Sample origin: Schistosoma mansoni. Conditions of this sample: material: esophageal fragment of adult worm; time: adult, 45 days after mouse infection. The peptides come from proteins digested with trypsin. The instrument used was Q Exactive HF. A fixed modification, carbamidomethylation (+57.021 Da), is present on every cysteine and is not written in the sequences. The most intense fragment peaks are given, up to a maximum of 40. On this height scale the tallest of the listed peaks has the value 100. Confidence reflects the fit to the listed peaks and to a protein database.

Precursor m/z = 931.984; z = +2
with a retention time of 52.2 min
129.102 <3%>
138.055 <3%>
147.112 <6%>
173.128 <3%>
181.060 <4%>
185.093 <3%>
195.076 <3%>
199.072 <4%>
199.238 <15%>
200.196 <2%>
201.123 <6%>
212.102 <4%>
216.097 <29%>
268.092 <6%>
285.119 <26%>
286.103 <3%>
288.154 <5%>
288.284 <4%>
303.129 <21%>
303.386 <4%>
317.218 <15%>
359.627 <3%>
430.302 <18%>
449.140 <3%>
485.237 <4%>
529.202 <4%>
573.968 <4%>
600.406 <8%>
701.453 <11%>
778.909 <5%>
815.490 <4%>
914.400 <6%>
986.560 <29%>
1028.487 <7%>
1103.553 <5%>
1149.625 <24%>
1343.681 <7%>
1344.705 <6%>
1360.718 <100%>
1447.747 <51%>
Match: SQSLSPNYGNNTGIIGLK (0.99)
Chemical formula: C80H131N23O28; Monoisotopic mass: 1861.9534 Da; Matched intensity: 82%; Bond coverage: 12 of 17; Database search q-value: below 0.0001; Neutral mass: 1861.953 Da
Ion assignments:
| m/z | ion |
|---|---|
| 1360.718 | y13 |
| 1447.747 | y14 |
| 986.560 | y10 |
| 216.097 | b2 |
| 285.119 | b3-H2O |
| 1149.625 | y11 |
| 303.129 | b3 |
| 430.302 | y4 |
| 317.218 | y3 |
| 701.453 | y7 |
| 600.406 | y6 |
| 1343.681 | y13-NH3 |
| 147.112 | y1 |
| 201.123 | internal-SL |
| 288.154 | internal-SLS |
| 485.237 | b5-H2O |
| 815.490 | y8 |
| 199.072 | b2-NH3 |
| 212.102 | internal-PN |
| 129.102 | y1-H2O |
| 173.128 | internal-SL-CO |
| 185.093 | internal-SP |
| 286.103 | b3-NH3 |